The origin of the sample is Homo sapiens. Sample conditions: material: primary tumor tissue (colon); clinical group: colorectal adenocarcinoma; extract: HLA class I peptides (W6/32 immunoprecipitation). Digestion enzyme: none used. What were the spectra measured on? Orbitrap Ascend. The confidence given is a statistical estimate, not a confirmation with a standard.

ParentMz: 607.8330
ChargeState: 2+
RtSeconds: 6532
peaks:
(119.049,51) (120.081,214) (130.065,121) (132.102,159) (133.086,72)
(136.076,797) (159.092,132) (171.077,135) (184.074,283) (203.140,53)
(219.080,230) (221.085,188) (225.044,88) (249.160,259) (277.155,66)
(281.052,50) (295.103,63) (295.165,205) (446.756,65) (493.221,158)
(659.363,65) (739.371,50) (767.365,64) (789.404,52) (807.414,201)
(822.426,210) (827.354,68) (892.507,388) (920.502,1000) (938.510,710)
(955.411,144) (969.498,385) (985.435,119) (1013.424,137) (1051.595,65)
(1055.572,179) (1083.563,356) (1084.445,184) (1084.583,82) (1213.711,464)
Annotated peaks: 132.102 y1, 136.076 immonium Y, 159.092 immonium W, 249.160 a2, 277.155 b2, 295.165 y2, 789.404 b6-H2O, 807.414 b6, 892.507 a7, 920.502 b7, 938.510 y7, 1051.595 y8, 1055.572 a8, 1083.563 b8
Interpretation: YLWRTSLYL
Estimated confidence: 99%
Theoretical neutral mass: 1213.6495 Da | Mass error: +1.6 ppm | Bond coverage: 5 of 8 | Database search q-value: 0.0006 | Protein: Solute carrier family 25 member 3 (SLC25A3, Q00325) | Species: Homo sapiens | Measured neutral mass: 1213.651 Da | Order not shown by the fragments: W3-S6
Probable co-eluting peptide: DMFYRNWAL [z=2] - 203.140 y2, 659.363 y5, 822.426 y6, 827.354 b6, 969.498 y7, 1013.424 b7